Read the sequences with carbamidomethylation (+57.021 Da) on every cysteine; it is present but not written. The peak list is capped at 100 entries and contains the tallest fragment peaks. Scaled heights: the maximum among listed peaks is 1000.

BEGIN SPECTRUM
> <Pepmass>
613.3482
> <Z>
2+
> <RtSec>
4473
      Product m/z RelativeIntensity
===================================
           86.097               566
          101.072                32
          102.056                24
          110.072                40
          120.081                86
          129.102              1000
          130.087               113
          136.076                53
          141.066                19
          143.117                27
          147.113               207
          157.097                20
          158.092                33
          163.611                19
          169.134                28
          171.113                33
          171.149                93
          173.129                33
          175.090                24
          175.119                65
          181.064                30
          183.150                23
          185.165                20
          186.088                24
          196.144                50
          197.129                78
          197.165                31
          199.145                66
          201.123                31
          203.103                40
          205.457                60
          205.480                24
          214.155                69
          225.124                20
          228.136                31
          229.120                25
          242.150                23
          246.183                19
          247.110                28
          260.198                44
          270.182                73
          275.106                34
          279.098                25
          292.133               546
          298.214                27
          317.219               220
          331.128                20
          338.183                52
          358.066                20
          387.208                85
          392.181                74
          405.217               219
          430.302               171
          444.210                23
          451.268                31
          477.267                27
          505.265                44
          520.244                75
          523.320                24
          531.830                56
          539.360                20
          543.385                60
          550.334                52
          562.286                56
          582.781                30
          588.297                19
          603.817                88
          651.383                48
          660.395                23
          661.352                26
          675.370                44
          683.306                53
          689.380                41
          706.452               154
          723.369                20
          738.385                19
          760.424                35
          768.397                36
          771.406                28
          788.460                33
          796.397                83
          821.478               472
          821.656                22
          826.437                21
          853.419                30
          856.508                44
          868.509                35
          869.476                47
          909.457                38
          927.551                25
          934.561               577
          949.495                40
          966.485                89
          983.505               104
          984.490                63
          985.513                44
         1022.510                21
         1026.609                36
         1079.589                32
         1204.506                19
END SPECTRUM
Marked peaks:
  86.097 immonium L/I
  129.102 y1-H2O
  130.087 y1-NH3
  136.076 immonium Y
  143.117 internal LG-CO
  147.113 y1
  171.113 internal LG
  201.123 internal LD-CO
  229.120 internal LD
  260.198 y2
  275.106 b2-NH3
  279.098 internal DY
  292.133 b2
  317.219 y3
  387.208 b3-H2O
  392.181 internal LDY
  405.217 b3
  430.302 y4
  505.265 internal LDYI
  520.244 b4
  523.320 y9-NH3++
  531.830 y9++
  543.385 y5
  683.306 b5
  706.452 y6
  768.397 a6
  796.397 b6
  821.478 y7
  934.561 y8
  966.485 b8
  1079.589 b9
Top hit: M(diox)KLDYILGLK
Confidence: high
Other contenders: n/a
Mods: dioxidation on M1
Formula: C56H96N12O16S
Calculated monoisotopic mass: 1224.6788 Da
Precursor mass error: +2.5 ppm
Share of listed intensity explained: 67%
Bonds covered: 9 of 9
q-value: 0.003
Source protein: Small ribosomal subunit protein uS4 (RPS9, P46781)
Position in protein: 92-101
Precursor neutral mass: 1224.682 Da

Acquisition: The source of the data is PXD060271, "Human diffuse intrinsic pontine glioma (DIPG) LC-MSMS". The sample under study is from Homo sapiens. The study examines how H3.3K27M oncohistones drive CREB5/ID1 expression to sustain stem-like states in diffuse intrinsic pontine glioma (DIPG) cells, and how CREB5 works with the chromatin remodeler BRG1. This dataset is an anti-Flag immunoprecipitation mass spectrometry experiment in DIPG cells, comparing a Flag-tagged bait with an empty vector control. The sample: material: cells; extract: anti-Flag immunoprecipitation. Protein cleavage by trypsin. These are HCD spectra acquired on Q Exactive HF.